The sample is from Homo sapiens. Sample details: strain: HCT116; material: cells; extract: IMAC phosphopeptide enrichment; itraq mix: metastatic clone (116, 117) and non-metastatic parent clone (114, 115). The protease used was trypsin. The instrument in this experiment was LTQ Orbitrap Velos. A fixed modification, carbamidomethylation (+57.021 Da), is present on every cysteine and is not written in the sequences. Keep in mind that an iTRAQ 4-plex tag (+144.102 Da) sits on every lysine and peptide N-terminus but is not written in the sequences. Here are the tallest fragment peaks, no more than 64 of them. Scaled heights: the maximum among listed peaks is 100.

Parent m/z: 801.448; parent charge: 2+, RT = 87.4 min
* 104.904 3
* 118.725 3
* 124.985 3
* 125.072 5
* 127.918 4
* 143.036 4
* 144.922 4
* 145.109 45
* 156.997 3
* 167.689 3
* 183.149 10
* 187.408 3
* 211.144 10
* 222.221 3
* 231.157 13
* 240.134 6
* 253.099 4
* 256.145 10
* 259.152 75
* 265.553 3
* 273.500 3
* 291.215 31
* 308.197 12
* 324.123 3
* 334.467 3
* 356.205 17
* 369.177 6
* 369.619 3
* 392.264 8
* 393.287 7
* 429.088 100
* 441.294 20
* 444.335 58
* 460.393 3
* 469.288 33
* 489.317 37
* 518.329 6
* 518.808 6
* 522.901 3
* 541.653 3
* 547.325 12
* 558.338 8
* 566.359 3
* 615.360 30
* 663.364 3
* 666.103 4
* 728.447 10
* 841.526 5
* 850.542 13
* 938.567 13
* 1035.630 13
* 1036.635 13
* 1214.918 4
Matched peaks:
mz,ion
145.109,whole tag
183.149,PL-CO internal
211.144,PL internal
231.157,a1
259.152,b1
291.215,y1
308.197,PLP internal
356.205,b2
392.264,y2
441.294,a3
469.288,b3
489.317,y3
518.329,PLPPI internal
558.338,y4-H3PO4
615.360,y5-H3PO4
728.447,y6-H3PO4
841.526,y7-H3PO4
1035.630,y9-H3PO4
1036.635,y9-H3PO4 iso1
Suggested sequence: NPLPPILGS[Phospho]PTK (confidence 99%)
Modifications: phosphorylation on S9
Intensity explained: 56%
Cleavages seen: 6 of 11
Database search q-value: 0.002
Observed mass: 1600.881 Da
Order taken from the database: P4-S9